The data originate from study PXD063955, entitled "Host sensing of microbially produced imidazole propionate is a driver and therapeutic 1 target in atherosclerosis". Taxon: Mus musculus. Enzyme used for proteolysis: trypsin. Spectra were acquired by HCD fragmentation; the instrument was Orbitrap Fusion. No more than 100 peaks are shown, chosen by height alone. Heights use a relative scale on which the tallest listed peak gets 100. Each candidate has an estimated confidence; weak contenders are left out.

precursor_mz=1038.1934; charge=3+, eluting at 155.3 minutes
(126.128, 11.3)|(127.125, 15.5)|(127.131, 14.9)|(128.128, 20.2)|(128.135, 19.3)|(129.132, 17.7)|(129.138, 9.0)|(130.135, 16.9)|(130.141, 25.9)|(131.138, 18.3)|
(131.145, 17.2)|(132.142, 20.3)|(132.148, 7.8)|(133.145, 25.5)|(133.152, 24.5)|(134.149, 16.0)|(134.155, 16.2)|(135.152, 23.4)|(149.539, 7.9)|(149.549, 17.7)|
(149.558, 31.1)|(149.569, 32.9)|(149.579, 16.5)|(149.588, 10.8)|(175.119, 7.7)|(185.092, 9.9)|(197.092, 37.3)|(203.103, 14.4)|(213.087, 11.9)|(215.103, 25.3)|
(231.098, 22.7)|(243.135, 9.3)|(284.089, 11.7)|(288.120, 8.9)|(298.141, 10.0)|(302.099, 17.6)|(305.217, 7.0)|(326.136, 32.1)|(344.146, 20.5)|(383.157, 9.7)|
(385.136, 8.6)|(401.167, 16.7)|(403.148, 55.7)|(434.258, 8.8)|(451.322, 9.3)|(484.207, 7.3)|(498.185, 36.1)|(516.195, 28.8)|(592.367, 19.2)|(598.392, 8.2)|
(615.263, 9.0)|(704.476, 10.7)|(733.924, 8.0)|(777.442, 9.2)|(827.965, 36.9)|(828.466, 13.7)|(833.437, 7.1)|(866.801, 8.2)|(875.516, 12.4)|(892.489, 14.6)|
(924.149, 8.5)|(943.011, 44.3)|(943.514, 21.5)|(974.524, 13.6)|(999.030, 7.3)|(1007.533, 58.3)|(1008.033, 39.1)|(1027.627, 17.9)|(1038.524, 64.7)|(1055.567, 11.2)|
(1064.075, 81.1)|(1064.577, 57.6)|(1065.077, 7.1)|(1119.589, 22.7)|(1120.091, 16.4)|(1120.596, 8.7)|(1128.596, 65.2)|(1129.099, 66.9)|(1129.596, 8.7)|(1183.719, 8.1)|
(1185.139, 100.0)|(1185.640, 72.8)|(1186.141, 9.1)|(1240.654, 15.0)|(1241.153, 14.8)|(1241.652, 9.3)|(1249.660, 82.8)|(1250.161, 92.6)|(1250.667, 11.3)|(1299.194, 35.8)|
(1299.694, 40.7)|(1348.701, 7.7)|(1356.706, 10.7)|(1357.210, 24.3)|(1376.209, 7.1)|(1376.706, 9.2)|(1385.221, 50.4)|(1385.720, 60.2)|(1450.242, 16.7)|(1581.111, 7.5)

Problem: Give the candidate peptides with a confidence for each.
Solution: (+42.01)-ATEGDVELELETETSGPERPPEK(+304.21)PR (prob. 99%)

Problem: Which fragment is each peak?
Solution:
126.128 tag reporter
127.125 tag reporter
127.131 tag reporter
128.128 tag reporter
128.135 tag reporter
129.132 tag reporter
129.138 tag reporter
130.135 tag reporter
130.141 tag reporter
131.138 tag reporter
131.145 tag reporter
132.142 tag reporter
132.148 tag reporter
133.145 tag reporter
133.152 tag reporter
134.149 tag reporter
134.155 tag reporter
135.152 tag reporter
175.119 y1
197.092 b2-H2O
203.103 internal TE-CO
213.087 internal TE-H2O
215.103 b2
231.098 internal TE
243.135 internal EL
284.089 internal EGD-H2O
288.120 internal TEG
302.099 internal EGD
305.217 whole tag
326.136 b3-H2O
344.146 b3
383.157 b4-H2O
401.167 b4
403.148 internal TEGD
498.185 b5-H2O
516.195 b5
592.367 y7(2+)
615.263 b6
704.476 y3
733.924 y10(2+)
777.442 y11(2+)
827.965 y12(2+)
828.466 y12(2+) iso1
892.489 y13(2+)
943.011 y14(2+)
943.514 y14(2+) iso1
1007.533 y15(2+)
1008.033 y15(2+) iso1
1027.627 y6
1055.567 y16-NH3(2+)
1064.075 y16(2+)
1064.577 y16(2+) iso1
1065.077 y16(2+) iso2
1119.589 y17-H2O(2+)
1120.091 y17-H2O(2+) iso1
1120.596 y17-H2O(2+) iso2
1128.596 y17(2+)
1129.099 y17(2+) iso1
1129.596 y17(2+) iso2
1183.719 y7
1185.139 y18(2+)
1185.640 y18(2+) iso1
1186.141 y18(2+) iso2
1240.654 y19-H2O(2+)
1241.153 y19-H2O(2+) iso1
1241.652 y19-H2O(2+) iso2
1249.660 y19(2+)
1250.161 y19(2+) iso1
1250.667 y19(2+) iso2
1299.194 y20(2+)
1299.694 y20(2+) iso1
1356.706 y21(2+)
1357.210 y21(2+) iso1
1376.209 y22-H2O(2+)
1376.706 y22-H2O(2+) iso1
1385.221 y22(2+)
1385.720 y22(2+) iso1

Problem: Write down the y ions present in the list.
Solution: y1, y3, y6, y7, y10, y11, y12, y13, y14, y15, y16, y17, y18, y19, y20, y21 and y22.

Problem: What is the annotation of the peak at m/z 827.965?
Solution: The peak at m/z 827.965 belongs to y12(2+), i.e. the last 12 residues (TSGPERPPEKPR), charge 2+.

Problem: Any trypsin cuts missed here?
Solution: Zero.

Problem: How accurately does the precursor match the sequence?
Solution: By calculation the m/z is 1038.1917, which means an error of +1.6 ppm.